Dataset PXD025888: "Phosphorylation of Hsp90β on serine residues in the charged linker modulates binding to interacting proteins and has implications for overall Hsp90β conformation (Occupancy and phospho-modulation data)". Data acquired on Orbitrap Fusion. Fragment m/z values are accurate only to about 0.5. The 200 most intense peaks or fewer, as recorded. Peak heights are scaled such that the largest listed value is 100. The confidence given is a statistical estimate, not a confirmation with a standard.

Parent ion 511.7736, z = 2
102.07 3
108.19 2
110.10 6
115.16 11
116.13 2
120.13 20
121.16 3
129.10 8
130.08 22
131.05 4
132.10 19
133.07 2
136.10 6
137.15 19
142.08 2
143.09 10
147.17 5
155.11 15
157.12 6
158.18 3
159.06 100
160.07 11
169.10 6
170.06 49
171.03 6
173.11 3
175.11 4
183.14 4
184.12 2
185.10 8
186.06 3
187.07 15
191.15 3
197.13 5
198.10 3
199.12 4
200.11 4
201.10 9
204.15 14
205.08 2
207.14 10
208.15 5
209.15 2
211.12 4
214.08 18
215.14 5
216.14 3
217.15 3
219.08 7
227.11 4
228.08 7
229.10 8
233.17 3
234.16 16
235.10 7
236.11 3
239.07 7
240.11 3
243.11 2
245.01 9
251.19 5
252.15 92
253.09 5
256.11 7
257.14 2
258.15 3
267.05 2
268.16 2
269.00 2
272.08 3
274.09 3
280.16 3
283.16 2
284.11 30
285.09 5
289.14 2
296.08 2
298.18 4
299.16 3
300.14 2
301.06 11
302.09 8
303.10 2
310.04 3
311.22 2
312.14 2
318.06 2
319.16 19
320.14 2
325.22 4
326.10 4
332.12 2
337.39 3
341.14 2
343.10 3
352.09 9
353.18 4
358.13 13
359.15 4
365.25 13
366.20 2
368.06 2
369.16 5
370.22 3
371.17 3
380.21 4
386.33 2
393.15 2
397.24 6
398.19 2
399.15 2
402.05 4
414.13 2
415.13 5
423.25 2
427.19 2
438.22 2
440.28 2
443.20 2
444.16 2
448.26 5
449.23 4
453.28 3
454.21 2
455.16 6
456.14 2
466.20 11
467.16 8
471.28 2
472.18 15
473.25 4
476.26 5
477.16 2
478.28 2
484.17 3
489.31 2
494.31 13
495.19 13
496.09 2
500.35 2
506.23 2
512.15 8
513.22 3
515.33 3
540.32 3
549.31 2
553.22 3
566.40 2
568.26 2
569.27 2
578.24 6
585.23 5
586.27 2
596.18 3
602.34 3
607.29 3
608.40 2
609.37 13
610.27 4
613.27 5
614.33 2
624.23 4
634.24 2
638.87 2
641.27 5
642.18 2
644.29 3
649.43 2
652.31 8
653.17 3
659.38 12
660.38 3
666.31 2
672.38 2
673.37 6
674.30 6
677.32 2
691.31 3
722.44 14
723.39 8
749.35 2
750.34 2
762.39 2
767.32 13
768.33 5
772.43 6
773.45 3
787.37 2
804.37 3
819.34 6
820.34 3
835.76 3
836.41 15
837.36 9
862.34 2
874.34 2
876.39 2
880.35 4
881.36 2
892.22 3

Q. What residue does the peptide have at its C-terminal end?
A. K, that is, lysine.

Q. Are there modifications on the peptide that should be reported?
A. Yes, the peptide bears a heavy SILAC label on K8.

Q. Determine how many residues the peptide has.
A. It contains 8 residues.

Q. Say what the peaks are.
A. 137.15 -> y1-H2O, 155.11 -> y1, 234.16 -> y2-H2O, 252.15 -> y2, 284.11 -> b2-NH3, 301.06 -> b2, 365.25 -> y3, 366.20 -> y3 M+1, 476.26 -> y4-H2O, 477.16 -> y4-H2O M+1, 494.31 -> y4, 609.37 -> y5, 610.27 -> y5 M+1, 641.27 -> b5-NH3, 642.18 -> b5-NH3 M+1, 722.44 -> y6, 723.39 -> y6 M+1, 836.41 -> y7, 837.36 -> y7 M+1

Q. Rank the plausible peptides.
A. WNLDELPK[Label:13C(6)15N(2)]
Posterior probability: 0.99

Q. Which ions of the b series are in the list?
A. b2.